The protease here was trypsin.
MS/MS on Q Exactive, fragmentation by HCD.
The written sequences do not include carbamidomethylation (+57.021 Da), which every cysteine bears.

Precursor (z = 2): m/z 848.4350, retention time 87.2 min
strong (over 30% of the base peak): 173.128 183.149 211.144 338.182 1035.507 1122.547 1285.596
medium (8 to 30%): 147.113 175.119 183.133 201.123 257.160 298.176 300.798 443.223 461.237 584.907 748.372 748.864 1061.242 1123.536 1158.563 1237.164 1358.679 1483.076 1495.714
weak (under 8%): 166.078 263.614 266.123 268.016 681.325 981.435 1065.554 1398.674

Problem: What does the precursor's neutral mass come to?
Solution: By the relation M = (m/z − 1.00728) × 2, M is 1694.855 Da.

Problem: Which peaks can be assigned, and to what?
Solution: 338.182 [y2]; 1035.507 [y8]; 1122.547 [y9]; 183.149 [internal LP-CO]; 211.144 [internal LP]; 173.128 [a2]; 1285.596 [y10]; 175.119 [y1]; 748.372 [y12^2]; 201.123 [b2]; 298.176 [b3]; 1495.714 [y12]; 461.237 [internal PIYS]; 1358.679 [b12]; 681.325 [y5]; 1398.674 [y11]

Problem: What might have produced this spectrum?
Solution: SLPIYSPEKVEDYR - 99%

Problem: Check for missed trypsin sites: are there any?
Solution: Missed cleavage count: 1; located after K9.

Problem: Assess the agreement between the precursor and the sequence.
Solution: Calc. m/z 848.4331, error +2.3 ppm.

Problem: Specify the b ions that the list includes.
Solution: b2, b3 and b12.

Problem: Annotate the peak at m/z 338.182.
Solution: The peak at m/z 338.182 is the ion y2, which here means the last 2 residues (YR), charge 1+.